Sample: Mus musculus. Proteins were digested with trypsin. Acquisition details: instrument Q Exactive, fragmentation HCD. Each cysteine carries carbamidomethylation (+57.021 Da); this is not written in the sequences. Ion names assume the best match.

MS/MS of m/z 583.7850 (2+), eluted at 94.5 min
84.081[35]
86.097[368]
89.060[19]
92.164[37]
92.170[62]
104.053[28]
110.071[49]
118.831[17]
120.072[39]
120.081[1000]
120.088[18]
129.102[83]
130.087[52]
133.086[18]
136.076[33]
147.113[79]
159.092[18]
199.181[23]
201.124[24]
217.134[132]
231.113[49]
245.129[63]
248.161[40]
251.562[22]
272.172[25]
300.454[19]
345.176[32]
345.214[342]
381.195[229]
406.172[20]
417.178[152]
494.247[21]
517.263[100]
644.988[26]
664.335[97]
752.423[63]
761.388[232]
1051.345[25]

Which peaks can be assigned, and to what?
147.113 (y1+) | 248.161 (y2+) | 345.214 (y3+) | 517.263 (y5+) | 664.335 (y6+) | 761.388 (y7+) | 381.195 (y7++) | 406.172 (b3+) | 129.102 (y1-H2O+) | 130.087 (y1-NH3+) | 231.113 (a2+) | 217.134 (internal FP-CO) | 245.129 (internal FP) | 417.178 (internal PFGD) | 84.081 (imm(K-NH3)) | 120.081 (imm(F))

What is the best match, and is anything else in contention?
[-17.0265]-QFFPFGDPTK
Probability: 99%
Not ruled out: none